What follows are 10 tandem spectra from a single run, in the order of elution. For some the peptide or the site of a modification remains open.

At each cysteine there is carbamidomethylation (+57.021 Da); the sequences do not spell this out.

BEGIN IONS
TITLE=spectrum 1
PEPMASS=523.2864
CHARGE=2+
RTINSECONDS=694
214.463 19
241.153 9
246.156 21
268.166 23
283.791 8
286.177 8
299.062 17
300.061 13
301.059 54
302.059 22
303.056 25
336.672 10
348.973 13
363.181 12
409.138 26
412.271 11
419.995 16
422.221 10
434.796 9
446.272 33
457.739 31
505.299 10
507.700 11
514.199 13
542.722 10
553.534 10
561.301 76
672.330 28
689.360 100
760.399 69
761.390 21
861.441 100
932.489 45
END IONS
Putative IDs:
* LATAQDK(+72.02)AR	90%
Bonds covered: 7 of 8
Organism: Homo sapiens
Precursor neutral mass: 1044.558 Da
Ion assignments:
246.16 y2
268.17 b3-H2O
286.18 b3
336.67 y5-NH3^2+
422.22 y7-H2O^2+
446.27 y3
457.74 y8-H2O^2+
561.30 y4
672.33 y5-NH3
689.36 y5
760.40 y6
861.44 y7
932.49 y8

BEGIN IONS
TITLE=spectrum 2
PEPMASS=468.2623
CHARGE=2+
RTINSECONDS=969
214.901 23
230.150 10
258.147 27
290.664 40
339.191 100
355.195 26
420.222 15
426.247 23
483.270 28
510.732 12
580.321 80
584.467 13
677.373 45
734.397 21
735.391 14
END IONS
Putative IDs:
* K(+72.02)GPPGPPGR isolated at M+1	90%
Bonds covered: 5 of 8
Organism: Homo sapiens
Precursor neutral mass: 934.510 Da (M+1 peak)
Ion assignments:
230.15 a2
258.15 b2
290.66 y6^2+
339.19 y7^2+
355.20 b3
426.25 y4
483.27 y5
580.32 y6
677.37 y7
734.40 y8

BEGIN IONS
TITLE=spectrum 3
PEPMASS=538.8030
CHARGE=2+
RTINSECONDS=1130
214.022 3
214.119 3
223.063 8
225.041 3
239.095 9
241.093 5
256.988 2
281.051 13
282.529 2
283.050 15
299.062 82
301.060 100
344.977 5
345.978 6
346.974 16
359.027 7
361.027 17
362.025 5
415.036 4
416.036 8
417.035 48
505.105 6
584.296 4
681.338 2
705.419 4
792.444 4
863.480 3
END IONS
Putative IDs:
* VNASASSLK(+72.02)K	30%
* VNASASSLKK(+72.02)	5%
Localization is not certain.
Precursor neutral mass: 1075.591 Da
Ion assignments for the first candidate:
214.12 b2
705.42 y6
792.44 y7
863.48 y8

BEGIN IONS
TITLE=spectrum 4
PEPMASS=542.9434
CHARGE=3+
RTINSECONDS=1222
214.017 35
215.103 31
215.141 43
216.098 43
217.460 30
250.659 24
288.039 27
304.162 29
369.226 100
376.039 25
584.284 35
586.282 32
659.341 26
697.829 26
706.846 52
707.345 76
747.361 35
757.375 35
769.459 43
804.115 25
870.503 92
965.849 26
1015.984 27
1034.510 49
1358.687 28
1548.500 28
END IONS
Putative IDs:
* LTGPSHSK(+72.02)GSLGEER	35%
Precursor neutral mass: 1625.808 Da
Ion assignments:
215.14 b2
304.16 y2
586.28 y10^2+
697.83 y13-H2O^2+
706.85 y13^2+
707.35 y13^2+ 13C
747.36 y7
757.38 y14^2+
1034.51 y9

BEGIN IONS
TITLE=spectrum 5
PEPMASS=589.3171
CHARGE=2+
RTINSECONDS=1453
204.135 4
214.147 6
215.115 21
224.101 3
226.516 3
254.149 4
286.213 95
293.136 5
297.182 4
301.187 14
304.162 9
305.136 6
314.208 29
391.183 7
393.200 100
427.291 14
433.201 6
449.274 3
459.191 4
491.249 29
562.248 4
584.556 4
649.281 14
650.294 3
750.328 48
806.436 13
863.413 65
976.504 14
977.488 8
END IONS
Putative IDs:
* K(+72.02)LITSEEER isolated at M+1	90%
Bonds covered: 7 of 8
Organism: Homo sapiens
Precursor neutral mass: 1176.620 Da (M+1 peak)
Ion assignments:
286.21 a2
297.18 b2-NH3
304.16 y2
314.21 b2
427.29 b3
433.20 y3
562.25 y4
649.28 y5
750.33 y6
863.41 y7
976.50 y8

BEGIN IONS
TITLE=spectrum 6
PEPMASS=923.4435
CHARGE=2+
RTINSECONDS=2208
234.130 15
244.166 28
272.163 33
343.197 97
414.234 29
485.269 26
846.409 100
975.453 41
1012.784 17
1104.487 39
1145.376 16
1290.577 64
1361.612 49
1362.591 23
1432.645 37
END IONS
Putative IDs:
* K(+72.02)AAAAAWEEPSSGNGTAR	40%
Precursor neutral mass: 1844.872 Da
Ion assignments:
244.17 a2
272.16 b2
343.20 b3
414.23 b4
485.27 b5
846.41 y9
975.45 y10
1104.49 y11
1290.58 y12
1361.61 y13
1432.65 y14

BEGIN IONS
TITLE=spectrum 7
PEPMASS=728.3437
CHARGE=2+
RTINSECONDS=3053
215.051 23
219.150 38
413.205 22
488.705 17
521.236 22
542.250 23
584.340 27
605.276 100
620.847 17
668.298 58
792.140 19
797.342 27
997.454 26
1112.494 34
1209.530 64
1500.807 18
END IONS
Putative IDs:
* FVPDK(+72.02)EFSGSDR	90%
Bonds covered: 6 of 11
Organism: Homo sapiens
Precursor neutral mass: 1454.673 Da
Ion assignments:
219.15 a2
413.21 internal PDK(+72.02)
521.24 y5
605.28 y10^2+
668.30 y6
797.34 y7
997.45 y8
1112.49 y9
1209.53 y10

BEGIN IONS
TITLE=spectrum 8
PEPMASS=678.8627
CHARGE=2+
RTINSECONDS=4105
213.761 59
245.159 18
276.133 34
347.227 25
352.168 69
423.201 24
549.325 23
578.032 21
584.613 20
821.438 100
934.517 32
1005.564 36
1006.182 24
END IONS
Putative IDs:
* FGFAIGSQTTK(+72.02)K	35%
Precursor neutral mass: 1355.711 Da
Ion assignments:
276.13 internal GFA
347.23 y2
352.17 b3
423.20 b4
549.33 y4
821.44 y7
934.52 y8
1005.56 y9

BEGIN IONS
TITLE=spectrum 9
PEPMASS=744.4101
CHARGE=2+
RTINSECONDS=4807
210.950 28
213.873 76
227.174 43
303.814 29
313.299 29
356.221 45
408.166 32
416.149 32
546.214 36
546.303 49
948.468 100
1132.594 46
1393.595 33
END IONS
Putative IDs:
* LLEAISSLDGK(+72.02)NR	35%
Precursor neutral mass: 1486.806 Da
Ion assignments:
227.17 b2
356.22 b3
546.30 y4
948.47 y8
1132.59 y10

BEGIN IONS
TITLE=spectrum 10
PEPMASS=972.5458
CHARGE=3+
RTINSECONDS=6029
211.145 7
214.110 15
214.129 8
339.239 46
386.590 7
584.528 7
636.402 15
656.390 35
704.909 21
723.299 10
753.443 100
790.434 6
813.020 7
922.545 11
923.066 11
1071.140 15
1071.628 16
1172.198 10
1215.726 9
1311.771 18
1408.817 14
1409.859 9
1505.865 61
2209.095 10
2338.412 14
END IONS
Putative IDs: unassigned
Precursor neutral mass: 2914.616 Da

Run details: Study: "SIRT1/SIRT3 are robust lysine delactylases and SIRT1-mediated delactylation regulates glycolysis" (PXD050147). The sample originates from Homo sapiens. Recorded for this sample: strain: HepG2; material: cells; health: hepatoblastoma; genotype: wild type; extract: lysine lactylation peptide enrichment (pan anti-Kla). Digestion protease: trypsin. These are HCD spectra acquired on Q Exactive HF.